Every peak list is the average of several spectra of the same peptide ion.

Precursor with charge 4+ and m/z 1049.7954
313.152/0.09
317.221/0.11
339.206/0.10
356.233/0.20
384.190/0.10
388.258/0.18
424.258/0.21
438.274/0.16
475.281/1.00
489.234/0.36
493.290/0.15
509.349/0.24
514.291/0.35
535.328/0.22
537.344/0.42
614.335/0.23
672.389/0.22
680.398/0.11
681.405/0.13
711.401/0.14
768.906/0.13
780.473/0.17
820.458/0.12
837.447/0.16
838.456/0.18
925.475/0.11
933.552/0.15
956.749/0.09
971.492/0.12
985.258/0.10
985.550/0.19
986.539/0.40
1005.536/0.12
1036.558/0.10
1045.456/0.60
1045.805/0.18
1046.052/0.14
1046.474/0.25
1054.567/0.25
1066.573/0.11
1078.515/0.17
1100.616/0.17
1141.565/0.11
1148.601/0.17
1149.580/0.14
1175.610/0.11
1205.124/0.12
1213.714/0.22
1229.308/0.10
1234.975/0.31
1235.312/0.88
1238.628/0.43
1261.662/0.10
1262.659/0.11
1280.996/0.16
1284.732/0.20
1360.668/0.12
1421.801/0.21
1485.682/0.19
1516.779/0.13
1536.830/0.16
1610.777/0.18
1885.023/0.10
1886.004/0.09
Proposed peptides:
1) LGGKHPTFVEGDIRN(+0.98)EALMTEILHDHAIDTVIHFAGLK, probability 90%
Molecular formula: C188H295N51O56S
Backbone bonds with an ion: 15 of 37
Protein's organism: Escherichia coli
Residues the ladder does not order: L1-K4, P6-F8, V9-E10, G11-D12, I13-L23, D29-I32, G36-K38
Interpreted peaks: {"b5-H2O": 475.281, "y33^3": 1235.312, "b12": 1238.628, "y11": 1213.714, "y6": 672.389, "y5": 535.328, "y13": 1421.801, "y12": 1284.732, "b4": 356.233, "y4": 388.258, "b8": 838.456, "y10": 1100.616, "y15^2": 837.447, "y14": 1536.830, "y34^3": 1280.996, "b5": 493.290, "y13^2": 711.401, "b26^3": 971.492, "b8-H2O": 820.458, "b32^3": 1175.610, "y3": 317.221, "b10": 1066.573, "b4-NH3": 339.206}

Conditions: The sample was obtained from Escherichia coli. Acquired with HCD fragmentation.